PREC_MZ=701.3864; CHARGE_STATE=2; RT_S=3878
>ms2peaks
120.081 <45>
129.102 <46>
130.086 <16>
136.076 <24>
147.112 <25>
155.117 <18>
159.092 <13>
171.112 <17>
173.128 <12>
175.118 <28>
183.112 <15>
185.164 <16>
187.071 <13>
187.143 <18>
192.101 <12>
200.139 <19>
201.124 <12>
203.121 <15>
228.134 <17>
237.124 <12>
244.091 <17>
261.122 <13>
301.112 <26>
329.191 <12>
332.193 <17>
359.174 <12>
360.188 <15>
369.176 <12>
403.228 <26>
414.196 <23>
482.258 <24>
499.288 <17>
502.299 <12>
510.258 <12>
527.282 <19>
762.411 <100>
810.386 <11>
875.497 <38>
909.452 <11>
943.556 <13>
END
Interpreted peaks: {"y1 +K": 147.112, "y4 +GGA": 332.193, "y5 +A": 403.228, "y6 +V": 502.299, "y8 +PY": 762.411, "y9 +I": 875.497, "b2 +LG": 171.112, "b4 +EN": 414.196, "b5 +I": 527.282, "y1-H2O": 129.102, "y1-NH3": 130.086, "y2-H2O": 200.139, "y2-NH3": 201.124, "b5-NH3": 510.258, "a5": 499.288, "int GE": 187.071, "int NI": 228.134, "int EN": 244.091, "int PY": 261.122, "int GEN": 301.112, "int PYV": 360.188, "Y immonium": 136.076}
Candidate peptides:
#1 LGENIIPYVAGGAK [99%]
PTMs: none
Molecular formula: C64H104N16O19
Monoisotopic mass: 1400.7664 Da
Error: -5.8 ppm
Intensity explained: 64%
Bonds covered: 8 of 13
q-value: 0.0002
Species: Mus musculus
Precursor neutral mass: 1400.758 Da
Residues the ladder does not order: L1-G2, E3-N4, P7-Y8, G11-A13

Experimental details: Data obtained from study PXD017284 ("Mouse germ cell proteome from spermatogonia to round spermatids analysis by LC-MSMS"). Sample: Mus musculus. Sample conditions: material: male germ cells; fraction: fraction 4. Digestion enzyme: trypsin. Instrument used: Q Exactive HF. Fragmentation used: HCD.